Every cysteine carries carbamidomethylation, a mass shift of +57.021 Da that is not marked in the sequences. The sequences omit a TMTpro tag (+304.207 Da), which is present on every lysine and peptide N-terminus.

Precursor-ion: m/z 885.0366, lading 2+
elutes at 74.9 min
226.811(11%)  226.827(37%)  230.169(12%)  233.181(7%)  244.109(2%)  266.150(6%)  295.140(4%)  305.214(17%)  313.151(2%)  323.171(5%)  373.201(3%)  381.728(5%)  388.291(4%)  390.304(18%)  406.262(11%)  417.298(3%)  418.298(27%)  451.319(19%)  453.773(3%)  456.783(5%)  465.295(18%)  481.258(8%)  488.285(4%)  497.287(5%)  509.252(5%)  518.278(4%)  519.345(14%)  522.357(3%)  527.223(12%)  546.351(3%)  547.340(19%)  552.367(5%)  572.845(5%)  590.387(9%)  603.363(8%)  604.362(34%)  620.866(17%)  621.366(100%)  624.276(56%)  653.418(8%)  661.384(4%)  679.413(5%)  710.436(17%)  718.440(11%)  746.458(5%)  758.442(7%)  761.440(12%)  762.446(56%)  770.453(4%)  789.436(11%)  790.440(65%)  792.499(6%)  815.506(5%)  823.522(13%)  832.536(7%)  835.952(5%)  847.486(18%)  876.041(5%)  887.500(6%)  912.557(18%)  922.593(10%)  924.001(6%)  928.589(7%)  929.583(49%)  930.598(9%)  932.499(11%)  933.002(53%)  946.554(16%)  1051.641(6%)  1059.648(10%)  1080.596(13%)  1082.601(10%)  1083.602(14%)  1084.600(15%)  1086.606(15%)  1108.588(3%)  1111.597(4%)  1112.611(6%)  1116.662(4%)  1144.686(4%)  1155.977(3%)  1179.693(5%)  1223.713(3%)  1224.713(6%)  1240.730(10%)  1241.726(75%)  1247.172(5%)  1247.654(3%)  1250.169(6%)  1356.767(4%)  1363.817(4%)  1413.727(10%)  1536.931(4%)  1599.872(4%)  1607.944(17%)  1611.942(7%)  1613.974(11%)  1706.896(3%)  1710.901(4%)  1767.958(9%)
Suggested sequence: TLAQEVLGTTK
Confidence: good
Molecular formula: C66[13C]14H139N15[15N]4O24
Error: -0.3 ppm
Intensity explained: 16%
Bonds covered: 10 of 10
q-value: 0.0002
Precursor neutral mass: 1768.059 Da
Order taken from the database: none
Peak identities: {"y1": 451.319, "y2": 552.367, "y3": 653.418, "y4": 710.436, "y5": 823.522, "y6": 922.593, "y7": 1051.641, "y8": 1179.693, "y10": 1363.817, "b1": 406.262, "b2": 519.345, "b3": 590.387, "b4": 718.440, "b5": 847.486, "b6": 946.554, "b7": 1059.648, "b8": 1116.662, "precursor-H2O++": 876.041, "tag ion": 305.214}
Apparently also in the isolation window: IEGWPPAGWDPSQPPQKR [z=3] - b2 547.340, b3 604.362, b4 790.440, y4 832.536, b5 887.500, y5 929.583, b8 1112.611, y8 1241.726, y13 1767.958

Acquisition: enzyme=trypsin. Source instrument: Orbitrap Fusion Lumos.